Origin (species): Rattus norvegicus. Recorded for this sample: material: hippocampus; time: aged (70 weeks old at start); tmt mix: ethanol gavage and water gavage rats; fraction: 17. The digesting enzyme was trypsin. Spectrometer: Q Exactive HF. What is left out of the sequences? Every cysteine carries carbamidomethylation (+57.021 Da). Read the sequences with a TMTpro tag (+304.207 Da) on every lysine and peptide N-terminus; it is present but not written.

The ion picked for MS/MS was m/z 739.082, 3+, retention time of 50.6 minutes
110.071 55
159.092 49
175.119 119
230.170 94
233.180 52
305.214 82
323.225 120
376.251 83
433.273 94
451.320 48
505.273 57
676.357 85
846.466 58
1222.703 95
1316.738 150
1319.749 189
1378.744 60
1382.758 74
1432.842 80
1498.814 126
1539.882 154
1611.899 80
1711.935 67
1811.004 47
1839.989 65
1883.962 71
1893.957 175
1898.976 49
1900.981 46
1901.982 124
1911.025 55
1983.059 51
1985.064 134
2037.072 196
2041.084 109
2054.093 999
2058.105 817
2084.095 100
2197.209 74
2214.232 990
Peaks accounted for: 175.119 is y(1)+, 505.273 is y(4)+, 846.466 is y(7)+, 1539.882 is y(10)+, 1711.935 is y(12)+, 1839.989 is y(13)+, 376.251 is b(1)+, 676.357 is b(4)+, 1222.703 is b(6)+, 1498.814 is b(8)+, 1611.899 is b(9)+, 305.214 is intact tag
Rank 1: AQGDNKFEIVTTQR - 99%
Chemical formula: C84[13C]14H161N23[15N]4O30
Calculated monoisotopic mass: 2214.2254 Da
Bonds covered: 9 of 13
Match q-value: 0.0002
Order not fixed by the main ion series: G3-D4, N5-K6, T11-Q13